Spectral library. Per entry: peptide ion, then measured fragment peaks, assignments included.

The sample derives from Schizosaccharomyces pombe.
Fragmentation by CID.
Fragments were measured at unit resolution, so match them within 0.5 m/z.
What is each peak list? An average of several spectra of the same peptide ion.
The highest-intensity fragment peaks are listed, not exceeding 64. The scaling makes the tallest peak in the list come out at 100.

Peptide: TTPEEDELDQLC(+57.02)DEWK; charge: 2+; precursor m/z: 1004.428
```text
peak 903.50 100 y14++
peak 1093.50 12 y8
peak 973.60 10
peak 986.50 9
peak 737.30 9 y5
peak 850.30 7 y6
peak 894.60 6
peak 978.40 6 y7
peak 1206.50 5 y9
peak 961.40 4 y7-NH3
peak 1335.40 4 y10
peak 1271.40 4 b11
peak 1450.50 3 y11
peak 828.40 3
peak 1094.40 3 y8 isotope
peak 577.30 3 y4
peak 904.50 3
peak 897.30 3 b8-H2O
peak 1253.50 3 b11-H2O
peak 471.20 3
peak 987.50 3
peak 1861.70 2 b15
peak 879.30 2
peak 915.20 2 b8
peak 1675.50 2 b14
peak 1579.50 2 y12
peak 1546.50 2 b13
peak 1431.50 2 b12
peak 960.20 2 y7-H2O
peak 1805.80 2
peak 1158.40 2
peak 979.40 2 y7 isotope
peak 1207.30 2 y9 isotope
peak 982.50 2
peak 1030.40 2
peak 1451.60 2 y11 isotope
peak 1344.30 2
peak 462.30 2
peak 738.40 2 y5 isotope
peak 333.20 2
peak 851.40 2 y6 isotope
peak 1336.50 2 y10 isotope
peak 1862.80 1 b15 isotope
peak 977.50 1
peak 1580.60 1 y12 isotope
peak 1069.50 1
peak 713.20 1
peak 962.40 1 y7-NH3 isotope
peak 1140.40 1
peak 964.10 1
peak 444.20 1
peak 1473.40 1
peak 1843.80 1
peak 896.20 1
peak 956.20 1
peak 1235.40 1
peak 1272.50 1 b11 isotope
peak 1254.30 1 b11-H2O isotope
peak 600.30 1
peak 766.40 1
peak 929.40 1
peak 1413.40 1
peak 1547.30 1 b13 isotope
peak 784.30 1
```
Certainty: 99%

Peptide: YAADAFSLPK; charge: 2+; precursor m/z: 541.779
```text
peak 848.50 100 y8
peak 532.60 35 p-H2O++
peak 417.40 31
peak 777.40 26 y7
peak 207.20 25 a2
peak 235.10 20 b2
peak 662.40 18 y6
peak 849.50 17 y8 isotope
peak 591.40 17 y5
peak 506.00 17
peak 523.20 15
peak 533.40 14
peak 712.40 12
peak 804.50 12
peak 805.40 11
peak 505.40 11
peak 529.20 11
peak 839.40 11 b8
peak 524.10 11
peak 403.30 10 b4-H2O
peak 739.10 10
peak 444.30 10 y4
peak 421.30 9 b4
peak 492.30 8 b5
peak 529.80 8
peak 697.40 8
peak 645.90 7
peak 244.20 7 y2
peak 448.70 7
peak 919.60 6 y9
peak 656.30 6
peak 778.50 6 y7 isotope
peak 520.60 6
peak 698.40 6
peak 510.50 6
peak 504.30 6
peak 511.00 6
peak 688.10 5
peak 704.60 5
peak 803.40 5
peak 708.40 5 b7-H2O
peak 515.30 5
peak 706.60 5
peak 518.70 5
peak 644.90 5
peak 357.30 5 y3
peak 306.20 5 b3
peak 726.40 5 b7
peak 535.30 5
peak 639.10 5
peak 607.10 5
peak 513.10 5
peak 501.10 5
peak 484.40 5
peak 821.40 5 b8-H2O
peak 663.30 5 y6 isotope
peak 705.60 4
peak 509.40 4
peak 498.40 4
peak 633.50 4
peak 659.30 4
peak 465.20 4
peak 497.20 4
peak 676.70 4
```
Certainty: 99%